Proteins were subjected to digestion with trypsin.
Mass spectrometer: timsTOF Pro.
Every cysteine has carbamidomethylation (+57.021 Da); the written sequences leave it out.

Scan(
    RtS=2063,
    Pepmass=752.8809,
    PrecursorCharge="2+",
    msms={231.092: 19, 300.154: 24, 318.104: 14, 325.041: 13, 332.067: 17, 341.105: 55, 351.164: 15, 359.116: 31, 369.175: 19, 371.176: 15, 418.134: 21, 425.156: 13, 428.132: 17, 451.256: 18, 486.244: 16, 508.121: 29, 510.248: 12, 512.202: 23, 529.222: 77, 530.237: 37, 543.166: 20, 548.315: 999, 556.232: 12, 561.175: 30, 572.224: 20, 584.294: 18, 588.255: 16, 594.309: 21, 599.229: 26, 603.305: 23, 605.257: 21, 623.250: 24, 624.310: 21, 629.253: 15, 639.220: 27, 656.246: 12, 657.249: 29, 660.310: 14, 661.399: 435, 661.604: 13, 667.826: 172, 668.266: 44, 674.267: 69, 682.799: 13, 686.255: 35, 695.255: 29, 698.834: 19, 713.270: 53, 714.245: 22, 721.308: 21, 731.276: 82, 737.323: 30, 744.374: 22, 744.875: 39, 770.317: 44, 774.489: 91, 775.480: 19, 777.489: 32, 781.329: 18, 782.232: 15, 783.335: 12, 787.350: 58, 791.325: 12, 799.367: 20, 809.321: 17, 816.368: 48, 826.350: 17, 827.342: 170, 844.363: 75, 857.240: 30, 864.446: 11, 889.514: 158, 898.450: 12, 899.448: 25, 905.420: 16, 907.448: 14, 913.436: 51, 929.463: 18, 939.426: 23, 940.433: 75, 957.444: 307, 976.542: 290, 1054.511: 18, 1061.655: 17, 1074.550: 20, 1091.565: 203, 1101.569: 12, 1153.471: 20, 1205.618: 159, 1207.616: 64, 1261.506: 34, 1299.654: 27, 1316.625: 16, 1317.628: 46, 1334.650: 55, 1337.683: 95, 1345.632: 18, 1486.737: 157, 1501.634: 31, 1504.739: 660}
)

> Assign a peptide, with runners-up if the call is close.
GIENDSDILPYLR
Est. probability: 99%
Other possibilities: -

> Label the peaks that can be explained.
y3 (451.256); y4 (548.315); y5 (661.399); y6 (774.489); y7 (889.514); y8 (976.542); y9 (1091.565); y10 (1205.618); y10(2+) (603.305); y11 (1334.650); y11(2+) (667.826); b3 (300.154); b5 (529.222); b7 (731.276); b8 (844.363); b9 (957.444); b10 (1054.511); y9-NH3 (1074.550); y10-H2O(2+) (594.309); y11-H2O (1316.625); y11-NH3 (1317.628); b5-NH3 (512.202); b6-NH3 (599.229); b7-H2O (713.270); b7-NH3 (714.245); b8-H2O (826.350); b8-NH3 (827.342); b9-H2O (939.426); b9-NH3 (940.433); a8 (816.368); precursor-NH3(2+) (744.374); END-H2O internal (341.105); END internal (359.116); precursor-NH3(2+) iso1 (744.875)

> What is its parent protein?
Fumarylacetoacetase (PDIGIT_LOCUS1155, A0A9W4XPR8), residues 289 to 301.

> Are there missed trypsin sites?
There are none.

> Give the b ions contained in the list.
b3, b5, b7, b8, b9 and b10.

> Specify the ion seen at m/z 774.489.
The peak at m/z 774.489 belongs to y6, i.e. the last 6 residues (ILPYLR), charge 1+.